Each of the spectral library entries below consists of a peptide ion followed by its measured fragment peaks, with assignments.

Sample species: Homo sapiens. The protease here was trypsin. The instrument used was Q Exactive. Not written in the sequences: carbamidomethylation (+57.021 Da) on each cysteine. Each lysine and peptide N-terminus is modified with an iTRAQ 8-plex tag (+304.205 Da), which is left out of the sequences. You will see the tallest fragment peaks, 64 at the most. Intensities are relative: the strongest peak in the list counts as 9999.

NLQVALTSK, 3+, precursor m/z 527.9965
101.071,1092 (immonium Q)
129.066,369
141.093,688
141.102,364
143.100,1289
145.100,784
145.109,613
147.109,927
153.109,1241
157.133,702 (int. AL-CO)
159.104,396
160.088,685
161.111,418
162.095,804
163.111,366
171.076,408
171.113,305 (int. VA)
175.119,526
175.629,309
183.113,352
185.129,301 (int. AL)
187.144,289 (int. LT-CO)
201.183,3169
203.184,1420
205.190,385
210.130,361
215.139,416 (int. LT)
219.193,2149
221.194,874
223.200,282
228.134,282 (int. QV)
234.160,360
242.150,969 (int. LQ)
244.161,884
266.672,2303
275.185,1102
302.153,289
302.190,274
305.210,981 (tag ion)
320.163,304
321.695,386
322.189,463
330.701,1798
380.236,1510
418.246,446
419.252,9491 (b1)
451.315,3559 (y1)
504.343,1119 (a2)
532.337,3750 (b2)
538.347,3640 (y2)
549.364,1170
632.401,740 (a3)
639.394,2944 (y3)
643.369,356 (b3-NH3)
649.381,289
659.394,550
660.395,9999 (b3)
731.469,521 (a4)
734.466,281 (y4-H2O)
752.480,1150 (y4)
759.463,2939 (b4)
805.503,284 (y5-H2O)
823.516,619 (y5)
830.501,2546 (b5)
Certainty: firm

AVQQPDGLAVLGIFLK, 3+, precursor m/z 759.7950
101.071,962 (immonium Q)
102.055,1262
104.053,1703
110.072,5042
129.102,1318
136.076,6648
141.093,2080
141.102,1249
143.100,2685
145.100,2582
145.110,1234
147.109,2530
159.091,1362
159.104,1105
161.111,1326
162.094,1161
163.097,1420
163.111,1604
175.119,2039
201.183,7177
203.184,3361
205.190,1808
219.193,5269
221.194,2216
228.134,1378
233.166,1122
250.118,1115
255.086,1175
259.093,3813
270.108,1997 (int. PDG)
301.694,979
305.209,2908 (tag ion)
330.204,979
372.177,1719
376.243,1376 (b1)
388.246,1059
390.211,1352
404.277,1630
406.258,1569
418.295,1810
451.315,9999 (y1)
465.238,1601
475.316,2118 (b2)
500.769,1580
519.339,1042
557.312,2267
564.398,2995 (y2)
582.357,1584
592.829,1075
603.374,1601 (b3)
616.305,4086
620.396,1137
626.369,1097
630.335,1378
659.400,993
677.411,4107
711.469,2136 (y3)
731.434,5252 (b4)
790.495,2794
836.930,1053
861.533,3317
881.581,2118 (y5)
1000.531,3172 (b7)
1184.651,1472 (b9)
Certainty: firm

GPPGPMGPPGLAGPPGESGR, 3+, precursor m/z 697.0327
110.072,3642
127.087,3310 (int. PG-CO)
139.086,1050
141.093,2629
141.102,1195
143.100,2732
145.100,2861
145.110,1155
147.109,1938
155.081,4631 (int. PG)
159.104,1566
160.088,3818 (y3(2+))
162.094,3676
163.098,3901
163.111,1526
169.097,1348
175.119,3164 (y1)
195.113,995 (int. PP)
201.183,4763
203.184,3039
219.193,3088
221.194,1863
238.082,1102
240.089,1154
252.134,5244 (int. PPG)
255.086,1024
267.109,1157
268.165,1273 (int. PGL)
301.648,1219 (y6(2+))
305.209,2060
307.182,1769
309.155,1714 (int. GPPG)
319.171,2656 (y3)
337.223,2331
350.174,2079 (y7(2+))
355.709,3459
362.230,7031 (b1)
365.217,1448 (int. PPGL)
404.278,1467
449.741,1716
451.315,5727
498.267,1114
505.237,1656 (y5)
537.248,2243 (int. PPGPMG)
548.367,1058
564.399,1758
596.309,2754 (y13(2+))
602.289,4965 (y6)
613.358,9999 (b4)
645.420,2451
670.269,1103
682.313,1150 (y7-NH3)
693.447,1144
699.342,5761 (y7)
756.363,8730 (y8)
799.313,1483
813.456,1410 (a6)
827.400,6401 (y9)
841.451,2927 (b6)
898.473,8983 (b7)
997.506,1520 (y11)
1088.591,1034
1094.559,4077 (y12)
1128.436,1193
Certainty: firm